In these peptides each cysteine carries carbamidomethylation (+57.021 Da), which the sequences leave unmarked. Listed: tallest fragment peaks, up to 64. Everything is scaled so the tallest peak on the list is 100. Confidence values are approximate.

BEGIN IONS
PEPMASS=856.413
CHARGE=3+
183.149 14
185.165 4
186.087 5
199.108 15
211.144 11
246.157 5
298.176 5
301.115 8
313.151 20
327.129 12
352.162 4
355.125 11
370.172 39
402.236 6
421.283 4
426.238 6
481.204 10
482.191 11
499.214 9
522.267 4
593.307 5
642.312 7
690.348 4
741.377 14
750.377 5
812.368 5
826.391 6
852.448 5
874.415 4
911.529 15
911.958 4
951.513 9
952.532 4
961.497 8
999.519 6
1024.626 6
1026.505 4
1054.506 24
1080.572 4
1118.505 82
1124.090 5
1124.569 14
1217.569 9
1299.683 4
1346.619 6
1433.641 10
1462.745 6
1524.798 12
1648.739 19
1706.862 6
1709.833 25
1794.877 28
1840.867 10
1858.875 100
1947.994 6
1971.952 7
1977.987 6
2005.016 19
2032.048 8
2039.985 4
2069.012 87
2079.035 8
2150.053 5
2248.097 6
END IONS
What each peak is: int. PL-CO at 183.149 | int. AN at 186.087 | b(2) at 199.108 | int. PL at 211.144 | y(2) at 246.157 | int. PLS at 298.176 | int. NGE at 301.115 | b(3) at 313.151 | b(4)-H2O at 352.162 | b(4) at 370.172 | int. PLPL at 421.283 | int. PLSQ at 426.238 | b(5)-H2O at 481.204 | b(5)-NH3 at 482.191 | b(5) at 499.214 | y(4) at 522.267 | y(5) at 593.307 | int. PLSQSE at 642.312 | y(8) at 874.415 | y(19)-NH3²⁺ at 1026.505 | y(10)-CH4SO at 1054.506 | y(10) at 1118.505 | y(11) at 1217.569 | y(12) at 1346.619 | y(13) at 1433.641 | y(15) at 1648.739 | y(17)-CH4SO at 1794.877 | y(17)-H2O at 1840.867 | y(17) at 1858.875 | y(18) at 1971.952 | y(19)-CH4SO at 2005.016 | y(19) at 2069.012
Best hit: [Formyl]-VANGEPLPLSQSEVPM[Oxidation]SGHAFEAR
Match probability: 85%
Alternatives: none close
Mods: formylation on the N-terminus and oxidation on M16
Monoisotopic mass: 2566.2122 Da
Explained intensity: 71%
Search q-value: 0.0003
Precursor neutral mass: 2566.217 Da
Stretches of unproven order: V1-A2, P8-L9, S10-Q11, P15-M16, S17-H19, F21-E22, A23-R24

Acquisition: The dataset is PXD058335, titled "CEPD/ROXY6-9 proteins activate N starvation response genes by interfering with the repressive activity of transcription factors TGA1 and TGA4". The specimen is from Arabidopsis thaliana. The sample: strain: Col-0; material: root; treatment: biotin 150 µM, 1 h; extract: streptavidin pull-down of biotinylated proteins. The digestion used trypsin. The instrument was Q Exactive HF. Multiply charged fragments may be listed at their singly charged m/z, since the data were charge-deconvoluted.